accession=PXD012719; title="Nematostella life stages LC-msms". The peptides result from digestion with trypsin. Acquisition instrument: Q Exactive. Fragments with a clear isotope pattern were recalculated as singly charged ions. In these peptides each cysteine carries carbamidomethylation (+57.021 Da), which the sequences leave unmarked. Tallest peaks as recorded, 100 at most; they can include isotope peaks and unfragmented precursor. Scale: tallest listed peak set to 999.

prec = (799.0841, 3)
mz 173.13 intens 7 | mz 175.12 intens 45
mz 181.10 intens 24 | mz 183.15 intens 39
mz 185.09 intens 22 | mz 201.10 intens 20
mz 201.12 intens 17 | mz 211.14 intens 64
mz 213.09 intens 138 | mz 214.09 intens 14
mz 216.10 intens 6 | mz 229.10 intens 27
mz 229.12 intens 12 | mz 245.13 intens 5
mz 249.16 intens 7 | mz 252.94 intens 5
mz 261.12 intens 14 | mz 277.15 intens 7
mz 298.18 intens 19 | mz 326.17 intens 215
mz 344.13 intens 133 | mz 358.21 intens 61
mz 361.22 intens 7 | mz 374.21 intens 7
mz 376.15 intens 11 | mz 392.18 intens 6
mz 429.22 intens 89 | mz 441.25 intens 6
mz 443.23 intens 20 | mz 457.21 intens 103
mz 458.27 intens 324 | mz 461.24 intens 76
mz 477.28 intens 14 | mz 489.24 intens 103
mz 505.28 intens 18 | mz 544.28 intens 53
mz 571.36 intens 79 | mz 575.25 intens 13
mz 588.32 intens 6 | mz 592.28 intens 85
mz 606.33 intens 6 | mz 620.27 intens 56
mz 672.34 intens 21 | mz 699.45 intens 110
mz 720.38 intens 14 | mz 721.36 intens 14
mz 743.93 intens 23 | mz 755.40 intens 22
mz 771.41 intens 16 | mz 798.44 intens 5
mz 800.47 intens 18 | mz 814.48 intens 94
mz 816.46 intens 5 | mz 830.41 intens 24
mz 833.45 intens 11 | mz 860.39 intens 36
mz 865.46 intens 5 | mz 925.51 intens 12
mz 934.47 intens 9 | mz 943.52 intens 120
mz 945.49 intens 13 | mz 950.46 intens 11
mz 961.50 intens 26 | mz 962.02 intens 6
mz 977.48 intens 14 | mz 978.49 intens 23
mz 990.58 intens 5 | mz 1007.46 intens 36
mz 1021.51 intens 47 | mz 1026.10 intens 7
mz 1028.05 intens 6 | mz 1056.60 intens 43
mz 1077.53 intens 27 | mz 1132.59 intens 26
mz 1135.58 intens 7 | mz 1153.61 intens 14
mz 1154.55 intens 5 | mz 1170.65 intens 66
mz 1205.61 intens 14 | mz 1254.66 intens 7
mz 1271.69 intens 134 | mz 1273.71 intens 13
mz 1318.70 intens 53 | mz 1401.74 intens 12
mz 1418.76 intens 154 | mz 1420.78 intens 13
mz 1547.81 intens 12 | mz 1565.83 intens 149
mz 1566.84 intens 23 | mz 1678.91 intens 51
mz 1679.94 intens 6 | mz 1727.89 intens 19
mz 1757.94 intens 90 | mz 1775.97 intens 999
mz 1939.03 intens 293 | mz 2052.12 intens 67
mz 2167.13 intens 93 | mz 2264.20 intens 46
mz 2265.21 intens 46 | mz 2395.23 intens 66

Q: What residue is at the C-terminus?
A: Arginine, R.

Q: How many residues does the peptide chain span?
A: The peptide has 20 residues.

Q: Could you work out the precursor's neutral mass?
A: 2394.230 Da, where the mass equals 3 times (m/z − 1.00728).

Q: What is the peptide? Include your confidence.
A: MPDLYPLFFTNLEDKIPSVR
Confidence: 99%

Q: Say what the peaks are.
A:
- 175.12: y1
- 361.22: y3
- 458.27: y4
- 571.36: y5
- 699.45: y6
- 814.48: y7
- 943.52: y8
- 1056.60: y9
- 1170.65: y10
- 1271.69: y11
- 1418.76: y12
- 1565.83: y13
- 1678.91: y14
- 1775.97: y15
- 1939.03: y16
- 2052.12: y17
- 2167.13: y18
- 2264.20: y19
- 1132.59: y19²⁺
- 755.40: y19³⁺
- 229.10: b2
- 344.13: b3
- 457.21: b4
- 620.27: b5
- 830.41: b7
- 977.48: b8
- 441.25: y4-NH3
- 925.51: y8-H2O
- 1153.61: y10-NH3
- 1254.66: y11-NH3
- 1401.74: y12-NH3
- 1547.81: y13-H2O
- 1757.94: y15-H2O
- 961.50: y16-NH3²⁺
- 201.10: a2
- 429.22: a4
- 592.28: a5
- 2395.23: parent
- 183.15: internal PL-CO
- 185.09: internal PS
- 201.12: internal DL-CO
- 211.14: internal PL
- 213.09: internal PD
- 216.10: internal TN
- 229.12: internal DL
- 249.16: internal LY-CO
- 261.12: internal YP
- 277.15: internal LY
- 298.18: internal IPS
- 326.17: internal PDL
- 358.21: internal PLF
- 374.21: internal LYP
- 392.18: internal DLY
- 489.24: internal PDLY
- 505.28: internal PLFF
- 606.33: internal PLFFT
- 720.38: internal PLFFTN
- 214.09: internal PD+i
- 1566.84: y13+i
- 2265.21: y19+i